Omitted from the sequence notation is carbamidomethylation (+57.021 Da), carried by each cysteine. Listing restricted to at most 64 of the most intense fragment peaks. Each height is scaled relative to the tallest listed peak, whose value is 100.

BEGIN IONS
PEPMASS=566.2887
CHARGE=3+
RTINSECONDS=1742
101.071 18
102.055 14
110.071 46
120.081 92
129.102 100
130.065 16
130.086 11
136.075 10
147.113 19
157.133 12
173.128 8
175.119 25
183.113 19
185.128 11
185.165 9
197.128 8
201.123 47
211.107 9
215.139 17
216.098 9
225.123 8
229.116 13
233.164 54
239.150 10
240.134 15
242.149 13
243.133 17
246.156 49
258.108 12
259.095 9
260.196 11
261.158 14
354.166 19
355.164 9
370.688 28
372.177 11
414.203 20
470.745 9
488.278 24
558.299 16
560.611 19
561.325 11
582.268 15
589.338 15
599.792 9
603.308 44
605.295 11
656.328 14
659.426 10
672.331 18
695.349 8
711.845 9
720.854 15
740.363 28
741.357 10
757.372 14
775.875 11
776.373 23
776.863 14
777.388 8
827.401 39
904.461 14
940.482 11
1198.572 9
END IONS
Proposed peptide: KEQIERLGYDPQAK plus a sodium ion in place of a proton (+21.982 Da), site not determined (30%); DLEHSNDALKAQDLK (25%)
Another sequence also explains some of the peaks.
What each peak is for the first candidate: 147.113 (y1), 372.177 (y6^2), 1198.572 (y10), 599.792 (y10^2), 656.328 (y11^2), 740.363 (b12^2), 775.875 (b13^2), 129.102 (y1-18), 130.086 (y1-17), 201.123 (y2-17), 711.845 (y12-17^2), 776.373 (y13-17^2), 240.134 (b2-18), 560.611 (prec-17^3), 101.071 (Imm-Q), 102.055 (Imm-E), 136.075 (Imm-Y)

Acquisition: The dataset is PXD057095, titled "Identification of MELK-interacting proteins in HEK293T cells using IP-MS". The sample originates from Homo sapiens. The sample: strain: HEK293T; material: cell lysate; extract: anti-FLAG immunoprecipitate, 3×FLAG peptide eluate; time: 48 h after transfection. Digestion: trypsin. The instrument was Q Exactive HF, and the fragmentation method was HCD.